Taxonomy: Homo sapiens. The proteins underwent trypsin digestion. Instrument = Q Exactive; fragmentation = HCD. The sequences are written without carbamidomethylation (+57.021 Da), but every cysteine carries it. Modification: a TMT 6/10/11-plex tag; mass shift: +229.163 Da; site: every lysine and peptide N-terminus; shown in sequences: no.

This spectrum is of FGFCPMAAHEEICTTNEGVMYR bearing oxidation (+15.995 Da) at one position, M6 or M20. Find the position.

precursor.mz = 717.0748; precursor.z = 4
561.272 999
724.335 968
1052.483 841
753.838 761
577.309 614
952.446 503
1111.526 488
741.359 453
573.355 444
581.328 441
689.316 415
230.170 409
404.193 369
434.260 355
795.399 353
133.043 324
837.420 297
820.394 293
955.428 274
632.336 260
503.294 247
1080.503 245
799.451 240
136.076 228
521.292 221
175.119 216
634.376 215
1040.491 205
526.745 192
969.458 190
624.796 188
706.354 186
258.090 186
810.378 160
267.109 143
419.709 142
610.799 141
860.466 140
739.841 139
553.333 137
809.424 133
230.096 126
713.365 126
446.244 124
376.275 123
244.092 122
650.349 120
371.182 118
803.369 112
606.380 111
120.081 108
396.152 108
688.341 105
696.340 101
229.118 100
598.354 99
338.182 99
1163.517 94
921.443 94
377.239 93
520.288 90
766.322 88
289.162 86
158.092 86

The site is M20, that is, FGFCPMAAHEEICTTNEGVM(ox)YR. Modification at M20 explains b10^2 at 689.316, b11^2 at 753.838 and b8 at 1111.526; modification at M6 does not.

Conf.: secure, 99%
Peak annotations: 120.081 (Imm-F) | 133.043 (Imm-C(cam)) | 136.076 (Imm-Y) | 158.092 (y1-NH3) | 175.119 (y1) | 230.170 (whole tag) | 338.182 (y2) | 377.239 (b1) | 396.152 (int(HEE)) | 434.260 (b2) | 520.288 (y4-CH4SO) | 553.333 (a3) | 577.309 (y5-CH4SO) | 581.328 (b3) | 624.796 (b9^2) | 689.316 (b10^2) | 706.354 (y6-CH4SO) | 713.365 (a4) | 741.359 (b4) | 753.838 (b11^2) | 810.378 (b12^2) | 820.394 (b5-H2O) | 921.443 (y8-CH4SO) | 969.458 (b6) | 1040.491 (b7) | 1111.526 (b8)